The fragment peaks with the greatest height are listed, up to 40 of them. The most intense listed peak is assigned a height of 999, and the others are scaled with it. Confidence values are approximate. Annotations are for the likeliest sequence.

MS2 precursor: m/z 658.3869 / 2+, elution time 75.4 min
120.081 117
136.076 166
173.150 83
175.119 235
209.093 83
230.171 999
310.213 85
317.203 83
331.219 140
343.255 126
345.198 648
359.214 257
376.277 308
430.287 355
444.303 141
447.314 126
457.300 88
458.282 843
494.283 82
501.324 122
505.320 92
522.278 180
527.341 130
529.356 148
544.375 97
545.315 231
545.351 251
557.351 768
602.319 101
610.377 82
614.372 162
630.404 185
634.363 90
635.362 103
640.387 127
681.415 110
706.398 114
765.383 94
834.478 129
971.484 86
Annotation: intact tag = 230.171 | y2-NH3 = 430.287 | y1 = 376.277 | b1 = 359.214 | b2 = 522.278 | imm(Y) = 136.076 | a1 = 331.219 | y2 = 447.314 | b4 = 706.398 | y4 = 681.415 | b3 = 635.362 | y3 = 610.377 | a2 = 494.283
Assignment: (tmt)-EYIAYAK(tmt) (high)
Monoisotopic mass: 1314.7589 Da; Error: +0.2 ppm; Share of listed intensity explained: 36%; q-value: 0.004; Observed mass: 1314.759 Da; Order not shown by the fragments: none

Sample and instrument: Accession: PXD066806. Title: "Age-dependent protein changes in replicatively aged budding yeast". The material is from Saccharomyces cerevisiae. Sample details: strain: BY4743 (diploid); material: isolated nuclei. The digesting enzyme was trypsin. Mass spectrometer used: Q Exactive.